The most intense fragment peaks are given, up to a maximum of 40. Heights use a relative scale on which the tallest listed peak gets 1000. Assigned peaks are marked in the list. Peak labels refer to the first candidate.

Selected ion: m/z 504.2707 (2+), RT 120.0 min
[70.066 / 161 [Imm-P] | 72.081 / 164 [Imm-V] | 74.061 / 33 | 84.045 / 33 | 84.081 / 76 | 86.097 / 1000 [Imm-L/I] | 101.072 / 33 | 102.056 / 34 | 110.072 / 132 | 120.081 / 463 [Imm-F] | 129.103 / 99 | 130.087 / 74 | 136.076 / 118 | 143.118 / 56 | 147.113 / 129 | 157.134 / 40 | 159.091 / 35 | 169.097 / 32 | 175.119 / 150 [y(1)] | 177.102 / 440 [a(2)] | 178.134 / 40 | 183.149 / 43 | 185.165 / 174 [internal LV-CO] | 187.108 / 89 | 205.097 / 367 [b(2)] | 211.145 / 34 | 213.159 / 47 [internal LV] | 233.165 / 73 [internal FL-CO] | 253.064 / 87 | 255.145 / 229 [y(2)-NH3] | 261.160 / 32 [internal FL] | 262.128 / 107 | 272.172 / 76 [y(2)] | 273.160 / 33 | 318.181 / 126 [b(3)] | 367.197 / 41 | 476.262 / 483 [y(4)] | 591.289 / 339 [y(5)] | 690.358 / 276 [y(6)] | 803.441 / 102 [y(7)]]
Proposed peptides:
#1 GFLVDGFPR (very strong)
PTMs: none
Share of listed intensity explained: 77%
Bonds covered: 6 of 8
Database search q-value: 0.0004
Stretches of unproven order: G1-F2, G6-F7

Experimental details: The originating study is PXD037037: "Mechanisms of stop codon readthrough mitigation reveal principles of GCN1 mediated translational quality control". Organisms in this study: Caenorhabditis elegans and Homo sapiens. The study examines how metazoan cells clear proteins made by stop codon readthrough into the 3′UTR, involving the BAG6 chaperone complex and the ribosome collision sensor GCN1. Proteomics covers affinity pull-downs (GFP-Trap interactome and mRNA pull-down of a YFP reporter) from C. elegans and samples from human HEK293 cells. The digesting enzyme was trypsin. Fragmentation by HCD; spectra measured on Q Exactive HF.